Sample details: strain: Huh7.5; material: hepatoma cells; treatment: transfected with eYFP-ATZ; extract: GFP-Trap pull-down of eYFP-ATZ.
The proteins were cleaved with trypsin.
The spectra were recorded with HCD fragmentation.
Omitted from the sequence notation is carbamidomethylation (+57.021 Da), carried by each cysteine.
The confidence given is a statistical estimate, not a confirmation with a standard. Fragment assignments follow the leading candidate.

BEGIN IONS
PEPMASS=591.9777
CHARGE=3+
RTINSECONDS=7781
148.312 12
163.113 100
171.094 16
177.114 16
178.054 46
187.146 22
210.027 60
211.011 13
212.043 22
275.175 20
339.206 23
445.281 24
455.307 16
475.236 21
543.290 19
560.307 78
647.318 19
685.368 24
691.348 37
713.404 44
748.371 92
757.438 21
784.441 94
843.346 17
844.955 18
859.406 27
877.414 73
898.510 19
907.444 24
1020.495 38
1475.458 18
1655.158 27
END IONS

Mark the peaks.
784.441 (b8+); 748.371 (y7+); 560.307 (y5+); 877.414 (y8+); 713.404 (b7+); 691.348 (y6+); 859.406 (y8-H2O+); 445.281 (y4+); 339.206 (internal PLQ); 275.175 (y2+)

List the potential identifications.
VPLQGFAALEGMN(+0.98)GIQK (0.98)

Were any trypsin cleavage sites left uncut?
None were missed.

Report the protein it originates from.
E3 ubiquitin-protein ligase HUWE1 (HUWE1, Q7Z6Z7), residues 4306 to 4322.

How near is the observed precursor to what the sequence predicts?
From the calculated m/z, 591.9783, an error of -1.0 ppm follows.

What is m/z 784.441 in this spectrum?
The peak at m/z 784.441 belongs to b8+, i.e. the first 8 residues (VPLQGFAA), charge 1+.